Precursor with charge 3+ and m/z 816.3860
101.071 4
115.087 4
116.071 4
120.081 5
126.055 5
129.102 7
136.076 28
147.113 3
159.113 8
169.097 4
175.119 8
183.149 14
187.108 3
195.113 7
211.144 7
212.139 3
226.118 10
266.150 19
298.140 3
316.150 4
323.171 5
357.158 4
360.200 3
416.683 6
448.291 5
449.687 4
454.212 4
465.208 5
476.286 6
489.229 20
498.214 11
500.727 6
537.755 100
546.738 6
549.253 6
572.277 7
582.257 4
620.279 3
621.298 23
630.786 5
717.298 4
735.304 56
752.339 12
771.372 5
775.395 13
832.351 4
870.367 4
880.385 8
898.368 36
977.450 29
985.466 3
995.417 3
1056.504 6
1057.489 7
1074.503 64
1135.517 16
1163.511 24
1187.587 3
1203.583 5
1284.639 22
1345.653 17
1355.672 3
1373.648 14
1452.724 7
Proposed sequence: GRGGYEDYPPAPLPPQMPYGER
Conf.: 0.99
Modified residues: none
Elemental formula: C110H159N29O33S
Monoisotopic mass: 2446.1376 Da
Matched intensity: 83%
Cleavages seen: 12 of 21
Order taken from the database: G1-E6, P15-Q16, P18-E21
Annotation:
175.119	y1 +R
621.298	y5
752.339	y6 +M
977.450	y8 +PQ
489.229	y8++
1074.503	y9 +P
537.755	y9++
1187.587	y10 +L
1284.639	y11 +P
1355.672	y12 +A
1452.724	y13 +P
775.395	y14++ +P
620.279	b6
735.304	b7 +D
898.368	b8 +Y
449.687	b8++
995.417	b9 +P
498.214	b9++
546.738	b10++ +P
1163.511	b11 +A
582.257	b11++
630.786	b12++ +P
1373.648	b13 +L
717.298	b7-H2O
870.367	a8
1135.517	a11
1345.653	a13
169.097	int(PA)
183.149	int(PL-CO)
195.113	int(PP)
211.144	int(PL)
226.118	int(PQ)
266.150	int(PPA)
323.171	int(PPQ)
357.158	int(PQM)
454.212	int(PPQM)
476.286	int(PPAPL)
101.071	imm Q
136.076	imm Y

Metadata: Species: Drosophila melanogaster. Proteins were subjected to digestion with trypsin. The peptide ions were fragmented by HCD; the mass spectrometer was Q Exactive.